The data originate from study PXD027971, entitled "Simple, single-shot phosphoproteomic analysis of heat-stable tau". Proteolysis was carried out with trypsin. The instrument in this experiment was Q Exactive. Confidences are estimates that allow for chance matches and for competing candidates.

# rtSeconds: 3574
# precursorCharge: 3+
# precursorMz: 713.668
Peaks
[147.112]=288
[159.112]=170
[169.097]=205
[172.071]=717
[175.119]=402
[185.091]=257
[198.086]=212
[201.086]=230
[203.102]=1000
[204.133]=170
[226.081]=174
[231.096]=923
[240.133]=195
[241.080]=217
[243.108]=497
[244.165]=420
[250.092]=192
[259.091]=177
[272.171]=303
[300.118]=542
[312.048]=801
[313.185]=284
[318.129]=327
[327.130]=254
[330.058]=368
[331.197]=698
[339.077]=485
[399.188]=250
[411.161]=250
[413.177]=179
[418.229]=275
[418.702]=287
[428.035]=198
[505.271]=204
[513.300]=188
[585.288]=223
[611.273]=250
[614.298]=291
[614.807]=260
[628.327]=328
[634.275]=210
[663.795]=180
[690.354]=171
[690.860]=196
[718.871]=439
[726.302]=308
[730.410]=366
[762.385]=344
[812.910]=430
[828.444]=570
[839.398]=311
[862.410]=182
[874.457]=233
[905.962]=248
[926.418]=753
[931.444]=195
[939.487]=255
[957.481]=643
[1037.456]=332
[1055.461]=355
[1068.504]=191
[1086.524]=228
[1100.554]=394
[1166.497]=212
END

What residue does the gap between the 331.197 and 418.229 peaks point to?
A residue mass of 87.032, that of serine (S), matches the observed gap of 87.032.

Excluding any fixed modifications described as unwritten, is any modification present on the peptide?
Yes, it has phosphorylation on S10.

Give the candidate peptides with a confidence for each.
TESVTSGPLS[Phospho]PEGSPSKSPSK
Confidence: 99%

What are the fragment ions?
147.112  y1
203.102  a2
231.096  b2
300.118  b3-H2O
313.185  y3-H2O
318.129  b3
331.197  y3
399.188  b4-H2O
418.229  y4
585.288  y12-H3PO4²⁺
634.275  y12²⁺
690.354  y14-H3PO4²⁺
690.860  y14-H3PO4²⁺ iso1
718.871  y15-H3PO4²⁺
730.410  y7
762.385  y16-H3PO4²⁺
812.910  y17-H3PO4²⁺
874.457  y9
905.962  y19-H3PO4²⁺
1100.554  y11

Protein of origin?
Beta-adducin (Add2, Q05764, Rattus norvegicus), residues 683 to 703.